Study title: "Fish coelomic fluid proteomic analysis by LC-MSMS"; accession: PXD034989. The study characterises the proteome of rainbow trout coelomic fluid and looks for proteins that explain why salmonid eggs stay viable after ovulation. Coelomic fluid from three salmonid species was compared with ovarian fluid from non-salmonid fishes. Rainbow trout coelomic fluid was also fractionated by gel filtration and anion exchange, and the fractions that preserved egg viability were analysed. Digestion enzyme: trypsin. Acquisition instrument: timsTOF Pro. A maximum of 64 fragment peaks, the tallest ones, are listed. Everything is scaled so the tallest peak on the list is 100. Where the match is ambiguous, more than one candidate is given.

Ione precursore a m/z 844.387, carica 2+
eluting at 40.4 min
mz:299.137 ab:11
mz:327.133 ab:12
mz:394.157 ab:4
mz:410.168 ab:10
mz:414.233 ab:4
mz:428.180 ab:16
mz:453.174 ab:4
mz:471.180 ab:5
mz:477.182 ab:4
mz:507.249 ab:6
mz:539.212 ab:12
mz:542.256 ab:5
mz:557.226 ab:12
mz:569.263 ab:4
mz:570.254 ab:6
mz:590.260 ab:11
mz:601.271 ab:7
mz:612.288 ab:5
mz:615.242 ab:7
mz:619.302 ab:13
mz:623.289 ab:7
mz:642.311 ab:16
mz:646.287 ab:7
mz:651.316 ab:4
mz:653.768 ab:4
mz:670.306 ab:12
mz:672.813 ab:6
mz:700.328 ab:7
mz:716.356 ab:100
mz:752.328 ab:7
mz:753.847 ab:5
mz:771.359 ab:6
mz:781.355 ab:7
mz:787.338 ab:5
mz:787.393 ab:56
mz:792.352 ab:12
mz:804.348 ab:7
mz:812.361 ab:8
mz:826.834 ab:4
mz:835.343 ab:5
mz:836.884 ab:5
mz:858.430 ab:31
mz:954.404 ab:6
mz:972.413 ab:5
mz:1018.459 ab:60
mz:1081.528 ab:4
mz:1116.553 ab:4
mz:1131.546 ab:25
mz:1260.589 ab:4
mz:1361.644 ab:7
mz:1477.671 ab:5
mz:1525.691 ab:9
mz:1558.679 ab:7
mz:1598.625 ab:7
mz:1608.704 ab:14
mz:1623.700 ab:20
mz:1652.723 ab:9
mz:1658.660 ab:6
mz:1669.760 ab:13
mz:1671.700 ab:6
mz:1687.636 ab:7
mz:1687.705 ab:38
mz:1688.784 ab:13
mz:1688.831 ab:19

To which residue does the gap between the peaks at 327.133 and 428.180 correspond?
gap=101.047; residue=threonine (T); residue mass=101.048

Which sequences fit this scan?
YYTELC(+57.02)AAPGNSDVK - almost certain, 99%

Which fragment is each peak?
716.36 = y7, 1018.46 = y10, 787.39 = y8, 858.43 = y9, 1131.55 = y11, 642.31 = a5, 428.18 = b3, 619.30 = y6, 557.23 = b4, 327.13 = b2, 670.31 = b5, 539.21 = b4-H2O, 299.14 = a2, 410.17 = b3-H2O, 1361.64 = y13, 672.81 = y13-NH3++, 954.40 = b8-H2O, 570.25 = internal PGNSDV, 753.85 = y14-H2O++, 972.41 = b8, 471.18 = internal PGNSD, 394.16 = internal YTE, 1260.59 = y12

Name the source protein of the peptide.
Phosphoglucomutase 2 (A0A8K9WVD0, Oncorhynchus mykiss), residues 620 to 634; the same sequence is also encoded elsewhere (other genes: 7).

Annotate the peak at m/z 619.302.
You are looking at y6 at m/z 619.302, which corresponds to the last 6 residues (GNSDVK), charge 1+.

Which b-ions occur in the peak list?
b2, b3, b4, b5 and b8.

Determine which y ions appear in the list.
y6, y7, y8, y9, y10, y11, y12 and y13.